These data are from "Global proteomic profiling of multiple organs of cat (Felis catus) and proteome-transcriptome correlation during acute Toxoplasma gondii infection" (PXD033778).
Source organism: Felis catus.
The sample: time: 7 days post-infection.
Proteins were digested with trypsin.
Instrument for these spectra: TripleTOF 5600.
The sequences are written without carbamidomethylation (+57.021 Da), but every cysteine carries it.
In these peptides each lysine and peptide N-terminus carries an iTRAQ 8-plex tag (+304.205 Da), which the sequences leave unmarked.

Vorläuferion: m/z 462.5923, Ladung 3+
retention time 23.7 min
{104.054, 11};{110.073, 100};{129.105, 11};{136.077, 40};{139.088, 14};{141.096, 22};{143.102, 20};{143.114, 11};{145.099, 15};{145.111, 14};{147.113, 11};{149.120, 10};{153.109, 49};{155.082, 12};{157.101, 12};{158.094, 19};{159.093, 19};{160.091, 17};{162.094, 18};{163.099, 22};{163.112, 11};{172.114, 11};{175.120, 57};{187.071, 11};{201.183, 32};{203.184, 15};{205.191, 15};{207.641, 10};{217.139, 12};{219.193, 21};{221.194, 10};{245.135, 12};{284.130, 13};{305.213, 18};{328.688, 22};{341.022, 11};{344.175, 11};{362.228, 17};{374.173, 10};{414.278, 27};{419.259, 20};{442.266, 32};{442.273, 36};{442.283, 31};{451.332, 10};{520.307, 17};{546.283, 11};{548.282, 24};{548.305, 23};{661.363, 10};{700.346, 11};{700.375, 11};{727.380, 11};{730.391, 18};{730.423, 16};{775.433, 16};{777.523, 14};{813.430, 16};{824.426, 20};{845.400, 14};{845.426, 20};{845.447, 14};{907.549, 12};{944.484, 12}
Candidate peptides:
- HVDALNAWR: 99%
Modifications: only the fixed ones
Calculated mass: 1384.7518 Da
Mass error: +2.3 ppm
Protein match: dolichyl-phosphate-mannose--protein mannosyltransferase (TMTC4, A0ABI7WE32)
Protein positions: 600-608
Protein's organism: Felis catus
Order taken from the database: A4-L5, N6-W8
Assignments:
{104.054, 11} unassigned;{110.073, 100} imm(H);{129.105, 11} unassigned;{136.077, 40} unassigned;{139.088, 14} unassigned;{141.096, 22} unassigned;{143.102, 20} unassigned;{143.114, 11} unassigned;{145.099, 15} unassigned;{145.111, 14} unassigned;{147.113, 11} unassigned;{149.120, 10} unassigned;{153.109, 49} unassigned;{155.082, 12} unassigned;{157.101, 12} unassigned;{158.094, 19} y1-17;{159.093, 19} imm(W);{160.091, 17} unassigned;{162.094, 18} unassigned;{163.099, 22} unassigned;{163.112, 11} unassigned;{172.114, 11} unassigned;{175.120, 57} y1;{187.071, 11} unassigned;{201.183, 32} unassigned;{203.184, 15} unassigned;{205.191, 15} unassigned;{207.641, 10} unassigned;{217.139, 12} unassigned;{219.193, 21} unassigned;{221.194, 10} unassigned;{245.135, 12} unassigned;{284.130, 13} unassigned;{305.213, 18} intact tag;{328.688, 22} b3^2;{341.022, 11} unassigned;{344.175, 11} y2-17;{362.228, 17} unassigned;{374.173, 10} unassigned;{414.278, 27} a1;{419.259, 20} unassigned;{442.266, 32} unassigned;{442.273, 36} b1;{442.283, 31} unassigned;{451.332, 10} unassigned;{520.307, 17} unassigned;{546.283, 11} y4;{548.282, 24} unassigned;{548.305, 23} unassigned;{661.363, 10} unassigned;{700.346, 11} unassigned;{700.375, 11} unassigned;{727.380, 11} unassigned;{730.391, 18} y6;{730.423, 16} unassigned;{775.433, 16} unassigned;{777.523, 14} unassigned;{813.430, 16} unassigned;{824.426, 20} unassigned;{845.400, 14} unassigned;{845.426, 20} y7;{845.447, 14} unassigned;{907.549, 12} unassigned;{944.484, 12} y8